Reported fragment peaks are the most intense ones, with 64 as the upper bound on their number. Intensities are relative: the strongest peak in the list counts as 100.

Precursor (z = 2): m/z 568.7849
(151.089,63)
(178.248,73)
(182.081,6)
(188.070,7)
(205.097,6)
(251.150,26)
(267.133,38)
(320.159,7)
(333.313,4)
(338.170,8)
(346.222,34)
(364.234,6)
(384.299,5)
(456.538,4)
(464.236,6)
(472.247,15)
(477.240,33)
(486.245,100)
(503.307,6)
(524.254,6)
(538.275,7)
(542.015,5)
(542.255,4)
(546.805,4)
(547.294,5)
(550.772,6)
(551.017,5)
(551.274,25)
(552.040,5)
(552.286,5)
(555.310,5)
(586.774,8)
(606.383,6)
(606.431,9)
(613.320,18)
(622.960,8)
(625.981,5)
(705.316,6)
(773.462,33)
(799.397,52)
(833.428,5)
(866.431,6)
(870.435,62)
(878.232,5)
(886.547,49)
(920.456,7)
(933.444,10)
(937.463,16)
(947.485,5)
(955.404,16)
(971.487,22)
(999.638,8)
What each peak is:
m/z 267.13: y(2)
m/z 338.17: y(3)
m/z 524.25: y(4)
m/z 866.43: y(6)
m/z 937.46: y(7)
m/z 613.32: b(5)
m/z 799.40: b(6)
m/z 870.44: b(7)
m/z 971.49: b(8)
m/z 486.25: b(8)++
m/z 320.16: y(3)-H2O
m/z 477.24: b(8)-H2O++
Hits:
#1 AQARWWATF (near certain)
Backbone bonds with an ion: 6 of 8; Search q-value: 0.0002; Protein match: Sphingomyelin phosphodiesterase 2 (SMPD2, O60906); Location: 318-326; Neutral mass: 1135.555 Da; Stretches of unproven order: A1-Q2, R4-W5

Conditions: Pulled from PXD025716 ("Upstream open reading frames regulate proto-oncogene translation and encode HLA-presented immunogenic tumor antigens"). The analysed material came from Homo sapiens. Sample details: material: CD34-enriched hematopoietic progenitor cells from mobilized blood; clinical group: benign (no hematological malignancy); extract: HLA class I peptides (W6/32 immunoaffinity); method: nano-LC-MS/MS, Orbitrap Fusion Lumos, CID, positive. Undigested sample; no protease applied. The experiment used CID for fragmentation.